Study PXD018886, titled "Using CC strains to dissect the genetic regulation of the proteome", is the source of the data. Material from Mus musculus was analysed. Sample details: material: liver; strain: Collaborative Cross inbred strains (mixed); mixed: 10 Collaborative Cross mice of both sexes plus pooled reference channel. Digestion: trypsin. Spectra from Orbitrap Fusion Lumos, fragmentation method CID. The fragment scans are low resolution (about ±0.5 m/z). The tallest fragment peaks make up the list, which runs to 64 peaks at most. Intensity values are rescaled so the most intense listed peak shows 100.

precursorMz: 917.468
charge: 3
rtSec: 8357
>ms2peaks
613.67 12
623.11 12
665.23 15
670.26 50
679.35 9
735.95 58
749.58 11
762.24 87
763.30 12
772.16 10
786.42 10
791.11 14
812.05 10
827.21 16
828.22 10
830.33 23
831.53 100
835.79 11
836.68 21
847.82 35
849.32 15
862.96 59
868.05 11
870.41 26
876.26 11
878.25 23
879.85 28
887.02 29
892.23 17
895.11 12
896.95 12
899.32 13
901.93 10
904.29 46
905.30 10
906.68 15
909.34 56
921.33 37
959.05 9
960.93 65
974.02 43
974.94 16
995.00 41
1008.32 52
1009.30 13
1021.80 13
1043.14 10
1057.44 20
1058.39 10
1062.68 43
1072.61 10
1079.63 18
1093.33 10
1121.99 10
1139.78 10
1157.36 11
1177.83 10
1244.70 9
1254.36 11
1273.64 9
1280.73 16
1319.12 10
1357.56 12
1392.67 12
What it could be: {"(+229.16)-ETYYELESLINSAVFPGLQGGPH": "near certain"}
Modifications: a TMT 6/10/11-plex tag on the N-terminus | Calculated monoisotopic mass: 2749.3802 Da | Source protein: Serine hydroxymethyltransferase, cytosolic (Shmt1, P50431) | Organism: Mus musculus | Specificity: one end was not made by the enzyme | Residues whose order the peaks leave open: E1-Y3, E5-E7, S8-L9, N11-S12, G17-H23
Peak labels:
623.11  b3
665.23  y7
735.95  b10^2
762.24  y8
763.30  y8 isotope
786.42  b4
862.96  b13-18^2
909.34  y9
921.33  b14^2
995.00  b15^2
1008.32  y10
1009.30  y10 isotope
1079.63  y11
1157.36  b7
1280.73  y13
1357.56  b9